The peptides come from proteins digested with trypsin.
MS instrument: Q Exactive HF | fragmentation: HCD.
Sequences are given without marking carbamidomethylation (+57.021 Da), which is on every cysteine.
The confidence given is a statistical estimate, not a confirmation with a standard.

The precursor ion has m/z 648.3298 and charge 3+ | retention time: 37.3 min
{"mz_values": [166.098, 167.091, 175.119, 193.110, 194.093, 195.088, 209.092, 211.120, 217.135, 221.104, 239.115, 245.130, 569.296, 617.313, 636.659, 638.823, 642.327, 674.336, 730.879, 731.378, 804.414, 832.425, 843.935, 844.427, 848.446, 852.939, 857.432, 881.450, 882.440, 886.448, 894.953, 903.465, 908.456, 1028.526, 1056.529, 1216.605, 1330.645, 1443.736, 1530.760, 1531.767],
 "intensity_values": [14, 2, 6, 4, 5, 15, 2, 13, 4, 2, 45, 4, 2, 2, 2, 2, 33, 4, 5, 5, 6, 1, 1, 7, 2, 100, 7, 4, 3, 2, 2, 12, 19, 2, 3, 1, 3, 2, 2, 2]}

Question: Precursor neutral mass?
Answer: 1941.968 Da, i.e. (m/z − 1.00728) × 3.

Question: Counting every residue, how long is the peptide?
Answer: It has 15 residues.

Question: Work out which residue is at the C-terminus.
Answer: Arginine, i.e. R.

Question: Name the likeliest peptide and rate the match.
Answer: HTPFLNGYRPQFYFR
Reliability: very high, 99%
Also possible: -

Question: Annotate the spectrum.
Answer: y1 = 175.12, a2 = 211.12, internal PF-CO = 217.14, b2-H2O = 221.10, b2 = 239.12, internal PF = 245.13, y9²⁺ = 617.31, precursor-H2O³⁺ = 642.33, y10²⁺ = 674.34, y11²⁺ = 730.88, y11²⁺ M+1 = 731.38, y12²⁺ = 804.41, y13-NH3²⁺ = 844.43, y13²⁺ = 852.94, y6 = 857.43, y14-NH3²⁺ = 894.95, y14²⁺ = 903.47, y9-NH3 = 1216.61, y10-NH3 = 1330.65

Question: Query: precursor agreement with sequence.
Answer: We calculate m/z 648.3286, so the error is +1.9 ppm.

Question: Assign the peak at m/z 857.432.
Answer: What appears at m/z 857.432 is y6, namely the last 6 residues (PQFYFR), charge 1+.

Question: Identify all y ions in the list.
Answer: y1, y6, y9, y10, y11, y12, y13 and y14.

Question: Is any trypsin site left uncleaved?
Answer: Zero.